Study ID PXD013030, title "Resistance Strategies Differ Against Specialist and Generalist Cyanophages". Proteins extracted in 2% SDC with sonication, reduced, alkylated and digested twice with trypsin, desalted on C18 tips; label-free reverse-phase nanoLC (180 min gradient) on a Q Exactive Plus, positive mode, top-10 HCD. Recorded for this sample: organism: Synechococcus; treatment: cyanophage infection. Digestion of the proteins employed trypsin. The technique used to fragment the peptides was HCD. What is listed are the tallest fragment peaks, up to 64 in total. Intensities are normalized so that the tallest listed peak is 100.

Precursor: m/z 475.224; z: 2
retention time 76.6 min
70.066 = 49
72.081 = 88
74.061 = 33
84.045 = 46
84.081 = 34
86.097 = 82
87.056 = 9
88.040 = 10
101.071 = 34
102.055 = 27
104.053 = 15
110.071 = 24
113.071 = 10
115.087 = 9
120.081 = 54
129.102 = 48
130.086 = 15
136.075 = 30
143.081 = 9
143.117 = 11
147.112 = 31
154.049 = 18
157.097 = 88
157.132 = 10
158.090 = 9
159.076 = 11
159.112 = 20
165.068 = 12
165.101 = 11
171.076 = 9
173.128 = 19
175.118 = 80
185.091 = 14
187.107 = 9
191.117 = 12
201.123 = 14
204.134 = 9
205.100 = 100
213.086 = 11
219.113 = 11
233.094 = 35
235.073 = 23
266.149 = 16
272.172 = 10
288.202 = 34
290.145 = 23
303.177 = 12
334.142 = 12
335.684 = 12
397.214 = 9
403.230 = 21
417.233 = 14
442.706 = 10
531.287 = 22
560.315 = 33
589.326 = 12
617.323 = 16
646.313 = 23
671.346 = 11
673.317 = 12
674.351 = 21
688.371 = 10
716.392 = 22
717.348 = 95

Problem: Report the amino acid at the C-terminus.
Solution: R (arginine).

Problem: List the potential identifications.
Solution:
1. TMADQIDR, high, 99%

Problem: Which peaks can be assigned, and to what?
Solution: 175.118 is y1; 290.145 is y2; 403.230 is y3; 531.287 is y4; 266.149 is y4²⁺; 646.313 is y5; 717.348 is y6; 233.094 is b2; 158.090 is y1-NH3; 74.061 is a1; 205.100 is a2; 84.045 is Q-NH3 immonium; 86.097 is L/I immonium; 88.040 is D immonium; 101.071 is Q immonium; 104.053 is M immonium

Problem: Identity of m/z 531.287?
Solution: At m/z 531.287: y4, corresponding to the last 4 residues (QIDR), charge 1+.